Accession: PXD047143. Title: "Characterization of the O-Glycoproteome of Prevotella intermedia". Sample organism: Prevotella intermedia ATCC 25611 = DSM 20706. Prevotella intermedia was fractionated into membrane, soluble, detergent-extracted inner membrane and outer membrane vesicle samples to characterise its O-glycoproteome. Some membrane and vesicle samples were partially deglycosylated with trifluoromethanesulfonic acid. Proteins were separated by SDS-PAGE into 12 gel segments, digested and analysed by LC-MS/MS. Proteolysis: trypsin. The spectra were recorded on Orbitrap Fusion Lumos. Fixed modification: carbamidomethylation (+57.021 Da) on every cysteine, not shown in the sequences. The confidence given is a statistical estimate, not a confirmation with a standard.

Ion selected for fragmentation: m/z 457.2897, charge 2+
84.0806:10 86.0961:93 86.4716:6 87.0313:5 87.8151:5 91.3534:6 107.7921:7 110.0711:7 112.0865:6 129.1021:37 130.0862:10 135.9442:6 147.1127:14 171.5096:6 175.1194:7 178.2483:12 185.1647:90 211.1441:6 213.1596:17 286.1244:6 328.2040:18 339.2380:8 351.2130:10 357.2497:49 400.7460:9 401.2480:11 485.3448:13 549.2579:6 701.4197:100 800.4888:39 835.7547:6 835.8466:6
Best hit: IVSEKPLK
Estimated probability: 95%
Formula: C42H76N10O12
Calculated monoisotopic mass: 912.5644 Da
Share of listed intensity explained: 80%
Bond coverage: 5 of 7
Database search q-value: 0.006
Residues whose order the peaks leave open: S3-E4, P6-L7
Peak identities:
147.1127 → y1+
357.2497 → y3+
485.3448 → y4+
701.4197 → y6+
351.2130 → y6++
800.4888 → y7+
400.7460 → y7++
213.1596 → b2+
129.1021 → y1-H2O+
130.0862 → y1-NH3+
339.2380 → y3-H2O+
185.1647 → a2+
211.1441 → int PL
84.0806 → immonium K-NH3
86.0961 → immonium L/I